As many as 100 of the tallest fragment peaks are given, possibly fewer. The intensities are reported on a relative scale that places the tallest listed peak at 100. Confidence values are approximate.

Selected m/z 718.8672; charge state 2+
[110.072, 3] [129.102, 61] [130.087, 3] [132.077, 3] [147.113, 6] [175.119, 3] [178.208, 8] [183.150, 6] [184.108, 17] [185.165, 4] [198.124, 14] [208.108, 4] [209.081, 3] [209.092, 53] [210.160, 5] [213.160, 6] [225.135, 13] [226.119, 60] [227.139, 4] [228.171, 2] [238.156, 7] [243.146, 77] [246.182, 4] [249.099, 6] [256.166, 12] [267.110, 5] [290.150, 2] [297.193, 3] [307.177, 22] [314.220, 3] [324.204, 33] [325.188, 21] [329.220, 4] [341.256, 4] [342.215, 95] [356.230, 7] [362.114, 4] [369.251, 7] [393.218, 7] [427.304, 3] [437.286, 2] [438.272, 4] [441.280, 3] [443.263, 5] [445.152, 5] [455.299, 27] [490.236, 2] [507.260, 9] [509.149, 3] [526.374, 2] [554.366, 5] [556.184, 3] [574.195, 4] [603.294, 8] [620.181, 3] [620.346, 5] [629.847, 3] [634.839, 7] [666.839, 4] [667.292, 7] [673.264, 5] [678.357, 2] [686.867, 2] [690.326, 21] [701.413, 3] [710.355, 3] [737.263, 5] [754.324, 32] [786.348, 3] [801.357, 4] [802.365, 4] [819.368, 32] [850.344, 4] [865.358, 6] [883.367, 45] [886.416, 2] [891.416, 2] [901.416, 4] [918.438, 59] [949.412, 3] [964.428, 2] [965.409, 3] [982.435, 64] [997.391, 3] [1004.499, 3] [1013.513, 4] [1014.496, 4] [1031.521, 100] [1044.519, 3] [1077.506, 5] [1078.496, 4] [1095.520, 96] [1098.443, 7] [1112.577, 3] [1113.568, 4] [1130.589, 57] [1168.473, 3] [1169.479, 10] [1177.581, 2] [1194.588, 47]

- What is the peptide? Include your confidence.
  * NKVIVESC(cam)NM(ox)VK [very high]

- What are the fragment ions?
  y1-H2O: 129.102
y1-NH3: 130.087
y1: 147.113
int(VI-CO): 185.165
int(VI): 213.160
b2-H2O: 225.135
b2-NH3: 226.119
y2-H2O: 228.171
b2: 243.146
y2: 246.182
a3: 314.220
b3-H2O: 324.204
b3-NH3: 325.188
y3-CH4SO: 329.220
int(KVI): 341.256
b3: 342.215
int(SC(cam)N): 362.114
y3: 393.218
a4: 427.304
b4-H2O: 437.286
b4-NH3: 438.272
y4-CH4SO: 443.263
b4: 455.299
y4-NH3: 490.236
y4: 507.260
int(SC(cam)NM(ox)): 509.149
a5: 526.374
b5: 554.366
y5-CH4SO: 603.294
y5: 667.292
parent-CH4SO^2: 686.867
y6-CH4SO: 690.326
parent-NH3^2: 710.355
y6: 754.324
y7-CH4SO: 819.368
y7-H2O: 865.358
y7: 883.367
y8-CH4SO: 918.438
y8-H2O: 964.428
y8-NH3: 965.409
y8: 982.435
y9-CH4SO: 1031.521
b9: 1044.519
y9-H2O: 1077.506
y9-NH3: 1078.496
y9: 1095.520
y10-CH4SO: 1130.589
y10: 1194.588